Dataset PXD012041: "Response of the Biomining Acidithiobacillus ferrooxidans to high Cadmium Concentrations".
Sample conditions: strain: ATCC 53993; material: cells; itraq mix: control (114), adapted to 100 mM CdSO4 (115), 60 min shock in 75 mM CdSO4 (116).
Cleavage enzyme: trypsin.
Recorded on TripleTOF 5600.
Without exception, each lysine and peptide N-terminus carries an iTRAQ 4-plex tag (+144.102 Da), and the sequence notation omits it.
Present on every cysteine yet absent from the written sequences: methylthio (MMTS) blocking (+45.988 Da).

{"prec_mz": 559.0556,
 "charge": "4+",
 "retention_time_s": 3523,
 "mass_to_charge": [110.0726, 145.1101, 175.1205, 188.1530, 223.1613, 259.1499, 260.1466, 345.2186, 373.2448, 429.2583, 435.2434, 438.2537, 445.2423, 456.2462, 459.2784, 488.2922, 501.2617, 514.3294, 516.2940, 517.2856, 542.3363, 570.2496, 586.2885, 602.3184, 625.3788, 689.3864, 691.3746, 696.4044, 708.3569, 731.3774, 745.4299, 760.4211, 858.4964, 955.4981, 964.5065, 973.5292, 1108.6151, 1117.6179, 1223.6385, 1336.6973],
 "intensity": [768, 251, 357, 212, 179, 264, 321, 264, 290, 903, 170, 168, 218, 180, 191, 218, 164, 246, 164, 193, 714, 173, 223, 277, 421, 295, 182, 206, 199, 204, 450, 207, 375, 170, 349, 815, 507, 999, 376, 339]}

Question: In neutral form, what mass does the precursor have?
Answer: Mass (neutral) 2232.193 Da, computed as (m/z − 1.00728) × 4.

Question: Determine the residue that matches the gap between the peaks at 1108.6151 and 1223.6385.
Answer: The two peaks differ by 115.0234; this matches aspartate (D), residue mass 115.0269.

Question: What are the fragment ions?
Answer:
175.1205,y1 +R
708.3569,y6
1108.6151,y9 +AGK
1223.6385,y10 +D
1336.6973,y11 +I
602.3184,y15^3
259.1499,b1 +N
429.2583,b3 +IG
542.3363,b4 +I
689.3864,b5 +M[Oxidation]
760.4211,b6 +A
625.3788,b5-CH4SO
516.2940,int. DAGK
110.0726,immonium H
145.1101,whole tag

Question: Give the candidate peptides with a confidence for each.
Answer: NIGIM[Oxidation]AHIDAGKTTTTER
Assignment confidence: confident

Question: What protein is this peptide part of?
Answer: Elongation factor G (fusA, B5ELX6), residues 12 to 29.